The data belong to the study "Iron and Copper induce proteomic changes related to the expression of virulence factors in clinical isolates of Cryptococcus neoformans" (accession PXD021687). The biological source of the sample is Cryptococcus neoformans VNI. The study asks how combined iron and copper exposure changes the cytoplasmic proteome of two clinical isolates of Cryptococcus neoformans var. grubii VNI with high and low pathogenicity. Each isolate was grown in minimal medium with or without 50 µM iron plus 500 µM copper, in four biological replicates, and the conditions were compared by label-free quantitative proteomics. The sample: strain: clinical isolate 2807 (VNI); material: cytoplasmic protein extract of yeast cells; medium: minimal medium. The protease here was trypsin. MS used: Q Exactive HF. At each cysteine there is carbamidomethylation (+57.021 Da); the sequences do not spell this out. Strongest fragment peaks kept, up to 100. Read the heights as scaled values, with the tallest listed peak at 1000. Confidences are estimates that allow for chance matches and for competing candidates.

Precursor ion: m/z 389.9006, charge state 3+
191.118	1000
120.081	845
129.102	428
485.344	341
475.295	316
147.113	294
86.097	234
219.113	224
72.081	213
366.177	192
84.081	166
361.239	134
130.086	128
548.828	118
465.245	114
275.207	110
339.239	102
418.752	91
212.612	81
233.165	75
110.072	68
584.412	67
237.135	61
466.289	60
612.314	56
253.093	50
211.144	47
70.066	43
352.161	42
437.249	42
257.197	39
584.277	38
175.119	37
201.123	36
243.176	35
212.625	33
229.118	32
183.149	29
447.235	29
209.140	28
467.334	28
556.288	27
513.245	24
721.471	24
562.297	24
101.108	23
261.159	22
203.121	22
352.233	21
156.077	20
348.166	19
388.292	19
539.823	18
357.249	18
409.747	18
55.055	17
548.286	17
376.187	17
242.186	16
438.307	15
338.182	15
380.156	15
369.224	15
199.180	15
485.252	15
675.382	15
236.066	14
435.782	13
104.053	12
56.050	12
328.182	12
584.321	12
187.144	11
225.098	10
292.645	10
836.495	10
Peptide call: AFLDHVPIKK, 0.99
Monoisotopic mass: 1166.6812 Da | Precursor mass error: -1.0 ppm | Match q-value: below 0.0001 | Protein match: 6-phosphogluconolactonase (CNAG_02133, J9VQJ2) | Protein's organism: Cryptococcus neoformans
Peak annotations:
- imm P, 70.066
- imm V, 72.081
- imm K-17, 84.081
- imm L/I, 86.097
- imm K, 101.108
- imm H, 110.072
- imm F, 120.081
- y1-18, 129.102
- y1-17, 130.086
- y1, 147.113
- int. PI-28, 183.149
- a2, 191.118
- int. LD-28, 201.123
- int. HV-28, 209.140
- int. PI, 211.144
- b2, 219.113
- int. DH-28, 225.098
- int. LD, 229.118
- int. FL-28, 233.165
- int. HV, 237.135
- int. IK, 242.186
- y4(2+), 243.176
- int. DH, 253.093
- y2-18, 257.197
- int. FL, 261.159
- y2, 275.207
- b5(2+), 292.645
- int. PIK, 339.239
- int. DHV, 352.161
- y6(2+), 361.239
- int. LDH, 366.177
- int. FLD, 376.187
- y3, 388.292
- y7-18(2+), 409.747
- y7(2+), 418.752
- int. VPIK, 438.307
- int. LDHV, 465.245
- y8-18(2+), 466.289
- y4-18, 467.334
- y8(2+), 475.295
- y4, 485.344
- int. FLDH, 513.245
- y9-18(2+), 539.823
- y9(2+), 548.828
- a5, 556.288
- b5, 584.277
- y5, 584.412
- y6, 721.471
- y7, 836.495